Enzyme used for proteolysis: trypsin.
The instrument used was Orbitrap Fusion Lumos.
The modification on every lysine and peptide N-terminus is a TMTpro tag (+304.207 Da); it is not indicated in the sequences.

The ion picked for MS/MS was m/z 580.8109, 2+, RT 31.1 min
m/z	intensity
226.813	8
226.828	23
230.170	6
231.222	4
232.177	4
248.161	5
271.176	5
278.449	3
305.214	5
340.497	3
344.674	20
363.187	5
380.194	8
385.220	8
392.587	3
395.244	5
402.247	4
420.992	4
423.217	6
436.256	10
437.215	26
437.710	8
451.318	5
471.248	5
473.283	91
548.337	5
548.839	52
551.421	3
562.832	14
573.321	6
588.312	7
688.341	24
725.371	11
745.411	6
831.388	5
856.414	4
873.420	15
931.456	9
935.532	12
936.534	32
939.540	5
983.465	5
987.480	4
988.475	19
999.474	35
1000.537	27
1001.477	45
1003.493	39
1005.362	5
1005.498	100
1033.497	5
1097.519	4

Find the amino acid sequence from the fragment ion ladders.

The precursor ion at m/z 580.8109 carries charge 2+, so its neutral mass is 1159.607 Da.

y ladder, read from the C-terminal end, beginning with water plus a proton (19.018):
y ion 402.247: +383.229 = residues not identified by this step
y ion 473.283: +71.036 = A
y ion 588.312: +115.029 = D
y ion 725.371: +137.059 = H
Delta (MH+ - last y): 435.24 = M with the terminal +304.21

b ladder (N-terminus first), start = proton (1.007):
b1 436.256: +435.249 = M with the terminal +304.21
b2 573.321: +137.065 = H
b3 688.341: +115.020 = D
b5 873.420: +185.079 = a gap that fits A + N, or G + Q (order open)
Step from the final b ion to the whole peptide (MH+ - H2O): 269.18 = a gap that fits L/I + R (order open)

Across the two ladders, b 873.420 to the complement of y 402.247: 114.05 = N

These steps get as far as MHDAN<269.18>, leaving the gaps open.

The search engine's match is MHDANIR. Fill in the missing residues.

269.18: IR, 269.185 by calculation
Whole peptide: calculated 1159.609 Da, measured 1159.607.

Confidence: 0.95
Fragment annotation:
ion	m/z
y3	402.247
y4	473.283
y5	588.312
y6	725.371
y6^2+	363.187
b1	436.256
b2	573.321
b3	688.341
b4^2+	380.194
b5	873.420
b5^2+	437.215
y2-17	271.176
y3-17	385.220
tag ion	305.214